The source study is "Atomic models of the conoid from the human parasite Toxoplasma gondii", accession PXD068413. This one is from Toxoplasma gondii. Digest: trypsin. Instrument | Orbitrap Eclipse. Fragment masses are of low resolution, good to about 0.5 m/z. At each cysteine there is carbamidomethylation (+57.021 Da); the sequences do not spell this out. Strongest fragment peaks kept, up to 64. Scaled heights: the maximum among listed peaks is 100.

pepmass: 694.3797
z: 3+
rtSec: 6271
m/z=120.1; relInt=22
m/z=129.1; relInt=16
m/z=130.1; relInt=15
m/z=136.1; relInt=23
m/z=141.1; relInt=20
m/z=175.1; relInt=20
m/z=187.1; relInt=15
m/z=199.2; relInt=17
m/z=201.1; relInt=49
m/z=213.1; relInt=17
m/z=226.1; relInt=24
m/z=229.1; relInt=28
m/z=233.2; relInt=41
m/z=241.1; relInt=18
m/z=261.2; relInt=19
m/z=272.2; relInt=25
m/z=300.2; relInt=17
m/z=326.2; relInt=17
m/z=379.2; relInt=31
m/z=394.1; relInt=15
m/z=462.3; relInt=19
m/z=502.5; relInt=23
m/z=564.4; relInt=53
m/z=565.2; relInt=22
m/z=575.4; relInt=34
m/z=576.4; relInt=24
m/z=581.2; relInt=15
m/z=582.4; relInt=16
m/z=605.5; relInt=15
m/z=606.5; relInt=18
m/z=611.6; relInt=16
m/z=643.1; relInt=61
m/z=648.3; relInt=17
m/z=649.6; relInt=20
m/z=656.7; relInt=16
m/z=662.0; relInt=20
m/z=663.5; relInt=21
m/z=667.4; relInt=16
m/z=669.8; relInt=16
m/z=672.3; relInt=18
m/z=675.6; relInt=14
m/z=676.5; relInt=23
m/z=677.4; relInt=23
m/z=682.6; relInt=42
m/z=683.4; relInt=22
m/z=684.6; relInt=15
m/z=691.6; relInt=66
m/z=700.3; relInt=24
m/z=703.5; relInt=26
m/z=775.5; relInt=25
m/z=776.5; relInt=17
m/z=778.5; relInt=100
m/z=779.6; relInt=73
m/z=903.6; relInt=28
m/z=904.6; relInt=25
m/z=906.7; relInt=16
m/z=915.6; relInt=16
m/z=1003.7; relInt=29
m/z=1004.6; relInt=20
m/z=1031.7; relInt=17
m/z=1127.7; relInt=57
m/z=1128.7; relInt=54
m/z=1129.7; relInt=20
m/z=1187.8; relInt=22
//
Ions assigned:
y1: 175.1
y4: 582.4
y6: 778.5
y7: 906.7
y8: 1003.7
y8++: 502.5
y10: 1187.8
y11++: 643.1
y12++: 691.6
b2: 300.2
b6: 700.3
y4-H2O: 564.4
y5-H2O: 663.5
a2: 272.2
immonium F: 120.1
y4-H2O M+1: 565.2
y8 M+1: 1004.6
Sequence: LWSLEAPPPSPQPVFFLR [confident]
Modifications: none | Elemental formula: C102H149N23O24 | Calculated mass: 2080.1146 Da | Precursor mass error: +1.3 ppm | Backbone bonds with an ion: 9 of 17 | From protein: Uncharacterized protein (TGME49_286230, S8GGR3) | Observed mass: 2080.117 Da